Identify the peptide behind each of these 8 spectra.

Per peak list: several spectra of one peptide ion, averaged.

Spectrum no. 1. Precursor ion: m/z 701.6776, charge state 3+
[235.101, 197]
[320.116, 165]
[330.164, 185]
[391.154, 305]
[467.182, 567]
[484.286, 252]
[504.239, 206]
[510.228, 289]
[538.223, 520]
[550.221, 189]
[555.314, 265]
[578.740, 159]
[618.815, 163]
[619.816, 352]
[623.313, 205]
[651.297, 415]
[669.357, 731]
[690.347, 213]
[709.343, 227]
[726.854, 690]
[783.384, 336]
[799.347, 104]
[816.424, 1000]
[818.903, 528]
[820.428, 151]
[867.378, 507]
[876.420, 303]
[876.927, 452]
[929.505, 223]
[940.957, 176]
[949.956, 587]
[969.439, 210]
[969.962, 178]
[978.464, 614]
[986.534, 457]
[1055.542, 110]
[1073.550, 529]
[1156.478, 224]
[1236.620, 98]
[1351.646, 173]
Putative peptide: FGFDAITDYSGIFNALSHK - very strong
Assignments:
m/z 484.286: y(4)
m/z 555.314: y(5)
m/z 669.357: y(6)
m/z 816.424: y(7)
m/z 929.505: y(8)
m/z 986.534: y(9)
m/z 1073.550: y(10)
m/z 1236.620: y(11)
m/z 618.815: y(11)++
m/z 1351.646: y(12)
m/z 726.854: y(13)++
m/z 783.384: y(14)++
m/z 818.903: y(15)++
m/z 876.420: y(16)++
m/z 949.956: y(17)++
m/z 978.464: y(18)++
m/z 467.182: b(4)
m/z 538.223: b(5)
m/z 651.297: b(6)
m/z 867.378: b(8)
m/z 1055.542: y(10)-H2O
m/z 940.957: y(17)-H2O++
m/z 1156.478: b(11)-H2O
m/z 510.228: a(5)
m/z 623.313: a(6)
m/z 320.116: int. GFD
m/z 330.164: int. ITD
m/z 391.154: int. GFDA
m/z 876.927: y(16)++ 13C

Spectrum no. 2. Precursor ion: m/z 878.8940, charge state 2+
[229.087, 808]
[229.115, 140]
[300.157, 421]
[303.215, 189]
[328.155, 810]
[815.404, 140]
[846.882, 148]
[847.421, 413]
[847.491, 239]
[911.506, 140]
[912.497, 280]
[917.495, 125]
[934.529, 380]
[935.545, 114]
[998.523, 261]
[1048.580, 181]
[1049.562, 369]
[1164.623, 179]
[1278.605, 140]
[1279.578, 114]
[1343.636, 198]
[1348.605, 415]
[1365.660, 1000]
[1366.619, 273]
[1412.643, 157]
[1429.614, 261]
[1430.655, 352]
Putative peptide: [+42.0106]-GEVSDDNSNM[+15.9949]SFLKR - strong
Assignments:
m/z 303.215: y(2)
m/z 911.506: y(7)
m/z 998.523: y(8)
m/z 1429.614: y(12)
m/z 229.087: b(2)
m/z 328.155: b(3)
m/z 847.491: y(7)-CH4SO
m/z 934.529: y(8)-CH4SO
m/z 1048.580: y(9)-CH4SO
m/z 1365.660: y(12)-CH4SO
m/z 1412.643: y(12)-NH3
m/z 300.157: a(3)
m/z 935.545: y(8)-CH4SO 13C

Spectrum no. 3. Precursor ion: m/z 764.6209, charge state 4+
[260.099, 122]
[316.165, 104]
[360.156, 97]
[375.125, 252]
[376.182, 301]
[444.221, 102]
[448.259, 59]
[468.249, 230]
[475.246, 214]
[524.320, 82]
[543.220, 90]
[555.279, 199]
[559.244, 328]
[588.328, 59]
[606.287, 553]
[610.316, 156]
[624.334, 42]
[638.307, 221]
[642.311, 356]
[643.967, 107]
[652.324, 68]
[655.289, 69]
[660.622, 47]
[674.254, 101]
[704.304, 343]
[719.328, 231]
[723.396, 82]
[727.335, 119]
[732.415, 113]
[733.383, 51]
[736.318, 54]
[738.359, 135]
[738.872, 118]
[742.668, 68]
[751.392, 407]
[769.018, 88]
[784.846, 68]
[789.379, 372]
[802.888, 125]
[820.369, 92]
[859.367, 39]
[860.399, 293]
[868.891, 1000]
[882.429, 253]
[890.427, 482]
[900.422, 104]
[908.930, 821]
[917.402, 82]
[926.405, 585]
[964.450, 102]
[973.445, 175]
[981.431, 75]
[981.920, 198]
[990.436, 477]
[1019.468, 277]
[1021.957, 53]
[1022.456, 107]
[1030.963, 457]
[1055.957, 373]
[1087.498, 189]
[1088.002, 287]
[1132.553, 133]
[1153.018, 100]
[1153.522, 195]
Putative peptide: FDLVYIMIDEPDENTDYHIAHHIVR - very strong
Assignments:
m/z 524.320: y(4)
m/z 732.415: y(6)
m/z 738.359: y(12)++
m/z 802.888: y(13)++
m/z 860.399: y(14)++
m/z 908.930: y(15)++
m/z 606.287: y(15)+++
m/z 973.445: y(16)++
m/z 1030.963: y(17)++
m/z 1087.498: y(18)++
m/z 1153.018: y(19)++
m/z 769.018: y(19)+++
m/z 376.182: b(3)
m/z 475.246: b(4)
m/z 638.307: b(5)
m/z 751.392: b(6)
m/z 882.429: b(7)
m/z 900.422: y(15)-NH3++
m/z 964.450: y(16)-H2O++
m/z 1021.957: y(17)-H2O++
m/z 1022.456: y(17)-NH3++
m/z 733.383: b(6)-H2O
m/z 610.316: a(5)
m/z 723.396: a(6)
m/z 360.156: int. MID
m/z 738.872: y(12)++ 13C
m/z 1088.002: y(18)++ 13C
m/z 1153.522: y(19)++ 13C

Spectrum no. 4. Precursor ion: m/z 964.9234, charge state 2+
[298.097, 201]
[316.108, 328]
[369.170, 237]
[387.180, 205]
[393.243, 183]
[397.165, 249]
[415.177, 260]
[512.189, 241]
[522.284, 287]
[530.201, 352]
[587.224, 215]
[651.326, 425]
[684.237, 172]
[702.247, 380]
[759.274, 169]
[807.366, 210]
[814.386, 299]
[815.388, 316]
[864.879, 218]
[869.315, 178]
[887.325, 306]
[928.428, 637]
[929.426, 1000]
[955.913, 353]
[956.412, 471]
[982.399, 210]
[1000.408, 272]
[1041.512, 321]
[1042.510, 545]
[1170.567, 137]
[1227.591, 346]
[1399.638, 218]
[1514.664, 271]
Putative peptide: EADVDGDGQIN[+0.9840]YEEFVK - very strong
Assignments:
m/z 393.243: y(3)
m/z 522.284: y(4)
m/z 651.326: y(5)
m/z 814.386: y(6)
m/z 929.426: y(7)
m/z 1042.510: y(8)
m/z 1170.567: y(9)
m/z 1227.591: y(10)
m/z 1399.638: y(12)
m/z 1514.664: y(13)
m/z 807.366: y(14)++
m/z 864.879: y(15)++
m/z 316.108: b(3)
m/z 415.177: b(4)
m/z 530.201: b(5)
m/z 587.224: b(6)
m/z 702.247: b(7)
m/z 759.274: b(8)
m/z 887.325: b(9)
m/z 1000.408: b(10)
m/z 298.097: b(3)-H2O
m/z 397.165: b(4)-H2O
m/z 512.189: b(5)-H2O
m/z 684.237: b(7)-H2O
m/z 869.315: b(9)-H2O
m/z 982.399: b(10)-H2O
m/z 387.180: a(4)
m/z 955.913: prec-H2O++
m/z 956.412: prec-NH3++

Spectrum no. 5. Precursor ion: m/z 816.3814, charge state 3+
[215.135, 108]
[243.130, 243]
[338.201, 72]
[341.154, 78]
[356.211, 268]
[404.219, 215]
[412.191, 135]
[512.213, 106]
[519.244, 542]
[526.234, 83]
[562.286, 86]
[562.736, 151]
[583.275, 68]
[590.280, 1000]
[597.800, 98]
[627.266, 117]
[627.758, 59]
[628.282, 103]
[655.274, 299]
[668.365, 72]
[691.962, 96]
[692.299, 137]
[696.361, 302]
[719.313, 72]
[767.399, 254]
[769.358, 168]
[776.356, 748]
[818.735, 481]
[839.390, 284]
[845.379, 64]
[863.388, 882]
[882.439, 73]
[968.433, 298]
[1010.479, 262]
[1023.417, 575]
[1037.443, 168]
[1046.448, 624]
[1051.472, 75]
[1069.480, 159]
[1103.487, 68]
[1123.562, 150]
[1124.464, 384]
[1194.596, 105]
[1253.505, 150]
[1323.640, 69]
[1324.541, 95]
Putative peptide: ELLPGWAGGELAETC[+57.0215]SWADTQR - very strong
Assignments:
m/z 404.219: y(3)
m/z 519.244: y(4)
m/z 590.280: y(5)
m/z 776.356: y(6)
m/z 863.388: y(7)
m/z 1023.417: y(8)
m/z 512.213: y(8)++
m/z 1124.464: y(9)
m/z 562.736: y(9)++
m/z 1253.505: y(10)
m/z 1324.541: y(11)
m/z 719.313: y(12)++
m/z 1046.448: y(19)++
m/z 243.130: b(2)
m/z 356.211: b(3)
m/z 696.361: b(6)
m/z 767.399: b(7)
m/z 1010.479: b(10)
m/z 1123.562: b(11)
m/z 1194.596: b(12)
m/z 1323.640: b(13)
m/z 845.379: y(7)-H2O
m/z 1037.443: y(19)-H2O++
m/z 338.201: b(3)-H2O
m/z 215.135: a(2)
m/z 668.365: a(6)
m/z 341.154: int. PGW
m/z 412.191: int. PGWA
m/z 526.234: int. PGWAGG

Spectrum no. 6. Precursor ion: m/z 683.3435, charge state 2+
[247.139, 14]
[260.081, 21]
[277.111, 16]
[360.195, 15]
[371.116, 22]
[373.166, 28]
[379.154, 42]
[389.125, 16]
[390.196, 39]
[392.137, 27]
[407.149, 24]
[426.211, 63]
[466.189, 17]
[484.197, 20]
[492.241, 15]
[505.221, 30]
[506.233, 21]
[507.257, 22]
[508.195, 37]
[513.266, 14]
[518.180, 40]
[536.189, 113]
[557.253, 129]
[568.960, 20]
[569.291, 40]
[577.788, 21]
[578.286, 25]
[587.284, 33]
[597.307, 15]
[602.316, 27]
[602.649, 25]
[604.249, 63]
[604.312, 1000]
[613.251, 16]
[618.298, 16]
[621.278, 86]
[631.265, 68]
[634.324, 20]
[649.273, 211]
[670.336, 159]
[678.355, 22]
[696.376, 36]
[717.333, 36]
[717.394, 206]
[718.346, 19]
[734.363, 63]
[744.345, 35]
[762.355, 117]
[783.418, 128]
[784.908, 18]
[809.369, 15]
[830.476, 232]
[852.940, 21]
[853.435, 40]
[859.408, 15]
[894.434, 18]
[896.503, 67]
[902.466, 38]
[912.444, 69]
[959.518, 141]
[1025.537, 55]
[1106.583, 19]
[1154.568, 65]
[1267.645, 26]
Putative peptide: GSDFELIPFGAGR - very strong
Assignments:
m/z 360.195: y(4)
m/z 507.257: y(5)
m/z 604.312: y(6)
m/z 717.394: y(7)
m/z 830.476: y(8)
m/z 959.518: y(9)
m/z 1106.583: y(10)
m/z 260.081: b(3)
m/z 407.149: b(4)
m/z 536.189: b(5)
m/z 649.273: b(6)
m/z 762.355: b(7)
m/z 859.408: b(8)
m/z 587.284: y(6)-NH3
m/z 518.180: b(5)-H2O
m/z 631.265: b(6)-H2O
m/z 744.345: b(7)-H2O
m/z 379.154: a(4)
m/z 508.195: a(5)
m/z 621.278: a(6)
m/z 734.363: a(7)
m/z 277.111: int. FE
m/z 390.196: int. FEL
m/z 392.137: int. DFE
m/z 505.221: int. DFEL
m/z 506.233: int. DFEL 13C

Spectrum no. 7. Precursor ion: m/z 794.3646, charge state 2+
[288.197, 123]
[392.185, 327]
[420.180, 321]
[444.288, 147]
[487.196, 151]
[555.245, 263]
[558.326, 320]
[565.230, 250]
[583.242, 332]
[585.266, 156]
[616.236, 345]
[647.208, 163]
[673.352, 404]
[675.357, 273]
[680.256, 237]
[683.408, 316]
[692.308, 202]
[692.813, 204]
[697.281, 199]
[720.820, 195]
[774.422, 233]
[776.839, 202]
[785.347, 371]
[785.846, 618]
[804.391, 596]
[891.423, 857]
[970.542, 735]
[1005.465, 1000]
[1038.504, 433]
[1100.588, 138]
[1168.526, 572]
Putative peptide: FGSGAYNSMDNGVLR - very strong
Assignments:
m/z 288.197: y(2)
m/z 444.288: y(4)
m/z 558.326: y(5)
m/z 673.352: y(6)
m/z 804.391: y(7)
m/z 891.423: y(8)
m/z 1005.465: y(9)
m/z 1168.526: y(10)
m/z 692.308: y(13)++
m/z 720.820: y(14)++
m/z 420.180: b(5)
m/z 583.242: b(6)
m/z 697.281: b(7)
m/z 565.230: b(6)-H2O
m/z 680.256: b(7)-NH3
m/z 392.185: a(5)
m/z 555.245: a(6)
m/z 785.347: prec-H2O++
m/z 785.846: prec-NH3++
m/z 692.813: y(13)++ 13C

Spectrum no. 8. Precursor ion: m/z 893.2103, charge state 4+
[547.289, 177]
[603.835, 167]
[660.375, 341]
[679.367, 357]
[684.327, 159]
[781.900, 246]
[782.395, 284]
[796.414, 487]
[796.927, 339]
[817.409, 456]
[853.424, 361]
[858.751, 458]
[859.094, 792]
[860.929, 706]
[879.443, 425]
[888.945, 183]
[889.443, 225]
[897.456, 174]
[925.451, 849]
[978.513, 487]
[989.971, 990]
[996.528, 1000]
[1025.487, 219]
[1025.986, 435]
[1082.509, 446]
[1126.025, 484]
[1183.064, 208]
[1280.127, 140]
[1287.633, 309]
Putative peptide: EAVGPTQLTVPLLSNAEESADNVVVDIERPHNR - strong
Assignments:
m/z 679.367: y(5)
m/z 781.900: y(13)++
m/z 817.409: y(14)++
m/z 860.929: y(15)++
m/z 925.451: y(16)++
m/z 989.971: y(17)++
m/z 1025.487: y(18)++
m/z 1082.509: y(19)++
m/z 1126.025: y(20)++
m/z 1287.633: y(23)++
m/z 858.751: y(23)+++
m/z 796.414: b(8)
m/z 897.456: b(9)
m/z 996.528: b(10)
m/z 879.443: b(9)-H2O
m/z 978.513: b(10)-H2O
m/z 888.945: prec-NH3++++
m/z 782.395: y(13)++ 13C
m/z 859.094: y(23)+++ 13C
m/z 1025.986: y(18)++ 13C

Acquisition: The sample was taken from Zea mays. Method used for fragmentation: CID.